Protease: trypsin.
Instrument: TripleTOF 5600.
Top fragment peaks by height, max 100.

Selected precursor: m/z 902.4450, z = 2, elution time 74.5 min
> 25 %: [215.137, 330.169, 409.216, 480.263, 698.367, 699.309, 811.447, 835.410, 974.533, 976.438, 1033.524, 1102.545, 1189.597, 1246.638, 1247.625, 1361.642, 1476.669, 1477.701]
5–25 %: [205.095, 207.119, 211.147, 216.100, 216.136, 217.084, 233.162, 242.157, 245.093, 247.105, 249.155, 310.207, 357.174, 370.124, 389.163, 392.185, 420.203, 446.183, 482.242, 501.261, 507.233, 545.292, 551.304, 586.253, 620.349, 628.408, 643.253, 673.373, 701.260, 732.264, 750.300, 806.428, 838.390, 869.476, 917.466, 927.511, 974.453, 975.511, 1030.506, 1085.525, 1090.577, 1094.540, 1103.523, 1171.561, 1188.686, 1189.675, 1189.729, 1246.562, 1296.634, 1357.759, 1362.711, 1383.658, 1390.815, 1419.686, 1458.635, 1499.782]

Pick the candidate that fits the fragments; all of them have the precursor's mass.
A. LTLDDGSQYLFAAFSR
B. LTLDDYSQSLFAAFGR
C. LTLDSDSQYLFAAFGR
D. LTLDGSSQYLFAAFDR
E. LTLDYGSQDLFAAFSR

A - LTLDDGSQYLFAAFSR. Matches among the b and y ions: 10 for A, 4 for B, 3 for C, 4 for D and 8 for E.

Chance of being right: 99%
Peak identities: 215.137 b2, 310.207 b3-H2O, 409.216 y3, 480.263 y4, 551.304 y5, 698.367 y6, 811.447 y7, 976.438 b9-NH3, 1085.525 y9-NH3, 1189.597 y10, 1246.638 y11, 1361.642 y12, 1476.669 y13